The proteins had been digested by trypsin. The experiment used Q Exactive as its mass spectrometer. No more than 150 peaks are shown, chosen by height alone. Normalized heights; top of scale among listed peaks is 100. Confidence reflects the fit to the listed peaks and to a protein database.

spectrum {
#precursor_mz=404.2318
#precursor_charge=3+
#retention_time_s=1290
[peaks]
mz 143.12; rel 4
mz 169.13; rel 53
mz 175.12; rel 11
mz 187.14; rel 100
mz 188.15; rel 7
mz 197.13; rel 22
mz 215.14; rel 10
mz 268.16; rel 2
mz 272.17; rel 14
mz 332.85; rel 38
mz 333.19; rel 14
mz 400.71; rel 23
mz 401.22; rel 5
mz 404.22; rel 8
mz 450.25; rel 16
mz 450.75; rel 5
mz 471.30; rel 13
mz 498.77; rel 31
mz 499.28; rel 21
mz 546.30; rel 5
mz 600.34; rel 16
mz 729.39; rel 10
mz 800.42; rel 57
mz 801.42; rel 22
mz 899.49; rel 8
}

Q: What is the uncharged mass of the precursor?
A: 1209.674 Da, i.e. (m/z − 1.00728) × 3.

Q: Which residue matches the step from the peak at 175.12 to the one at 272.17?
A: Delta = 97.05; match: proline (P) (residue mass 97.05).

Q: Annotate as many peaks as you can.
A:
y1 +R 175.12
y2 +P 272.17
y4 +AK 471.30
y5 +E 600.34
y6 +E 729.39
y7 +A 800.42
y7^2 400.71
y8 +V 899.49
y8^2 450.25
y9^2 +P 498.77
y9^3 332.85
b2 +TI 215.14
b2-H2O 197.13
a2 187.14
int. PVA 268.16
a2+i 188.15
y9^3+i 333.19
y7^2+i 401.22
y8^2+i 450.75
y9^2+i 499.28
y7+i 801.42

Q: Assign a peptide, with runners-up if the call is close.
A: TIPVAEEAKPR
P(correct): 0.99